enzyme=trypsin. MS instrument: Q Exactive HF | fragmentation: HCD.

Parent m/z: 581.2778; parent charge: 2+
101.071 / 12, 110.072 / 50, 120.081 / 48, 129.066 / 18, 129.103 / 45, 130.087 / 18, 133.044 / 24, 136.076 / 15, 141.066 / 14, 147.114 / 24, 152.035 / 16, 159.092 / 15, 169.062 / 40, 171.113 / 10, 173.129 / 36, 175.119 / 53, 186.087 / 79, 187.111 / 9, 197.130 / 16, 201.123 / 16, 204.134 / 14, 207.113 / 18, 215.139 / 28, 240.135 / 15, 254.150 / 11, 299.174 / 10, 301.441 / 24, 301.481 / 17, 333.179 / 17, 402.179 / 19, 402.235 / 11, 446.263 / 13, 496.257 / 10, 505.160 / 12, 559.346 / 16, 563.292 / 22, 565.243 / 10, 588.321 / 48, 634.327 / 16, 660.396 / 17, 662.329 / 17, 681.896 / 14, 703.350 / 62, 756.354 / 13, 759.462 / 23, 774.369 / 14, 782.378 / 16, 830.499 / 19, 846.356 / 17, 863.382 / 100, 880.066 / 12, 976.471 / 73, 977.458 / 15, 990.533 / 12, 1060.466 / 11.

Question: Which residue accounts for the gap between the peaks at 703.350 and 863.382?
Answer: The residue matching the gap of 160.032 is cysteine (C) with carbamidomethylation, residue mass 160.031.

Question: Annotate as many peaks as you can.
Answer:
- 175.119: y1 +R
- 588.321: y4 +NWI
- 703.350: y5 +D
- 863.382: y6 +C(cam)
- 976.471: y7 +L
- 186.087: b2 +GQ
- 299.174: b3 +L
- 846.356: y6-NH3
- 169.062: b2-NH3
- 402.179: int(QLC(cam))
- 101.071: imm Q
- 133.044: imm C(cam)
- 159.092: imm W

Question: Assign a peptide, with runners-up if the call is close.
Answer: GQLC(cam)DNWIR
Match confidence: 99%

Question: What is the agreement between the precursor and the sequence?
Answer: m/z (calc) = 581.2771; error = +1.2 ppm.

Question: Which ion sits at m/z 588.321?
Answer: Assignment for m/z 588.321: y4, i.e. the last 4 residues (NWIR), charge 1+.